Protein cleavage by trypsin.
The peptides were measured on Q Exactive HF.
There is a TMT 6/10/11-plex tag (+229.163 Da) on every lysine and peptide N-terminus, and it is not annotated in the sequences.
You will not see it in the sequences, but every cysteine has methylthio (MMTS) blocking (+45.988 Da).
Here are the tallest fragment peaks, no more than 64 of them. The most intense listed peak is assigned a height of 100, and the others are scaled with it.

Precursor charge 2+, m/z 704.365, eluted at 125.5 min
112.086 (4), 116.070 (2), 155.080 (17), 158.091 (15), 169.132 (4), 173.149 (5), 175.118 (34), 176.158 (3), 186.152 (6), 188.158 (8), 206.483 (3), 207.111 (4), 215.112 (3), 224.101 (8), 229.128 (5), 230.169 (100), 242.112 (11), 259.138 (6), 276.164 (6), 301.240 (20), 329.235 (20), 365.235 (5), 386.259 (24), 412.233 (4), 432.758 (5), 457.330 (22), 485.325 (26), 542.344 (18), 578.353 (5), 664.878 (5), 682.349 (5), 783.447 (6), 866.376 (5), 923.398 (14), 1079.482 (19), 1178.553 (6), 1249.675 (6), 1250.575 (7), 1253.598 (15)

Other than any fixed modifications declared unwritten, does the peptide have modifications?
No modification to report.

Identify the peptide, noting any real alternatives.
- VGVGPGSVCTTR (0.99)

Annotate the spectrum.
175.118: y_1
276.164: y_2
866.376: y_8
923.398: y_9
1079.482: y_11
329.235: b_1
386.259: b_2
485.325: b_3
542.344: b_4
783.447: b_7
158.091: y_1-17
259.138: y_2-17
301.240: a_1
457.330: a_3
155.080: int. GP
224.101: int. PGS-18
242.112: int. PGS
112.086: Imm-R-17
230.169: tag ion

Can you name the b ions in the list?
b1, b2, b3, b4 and b7.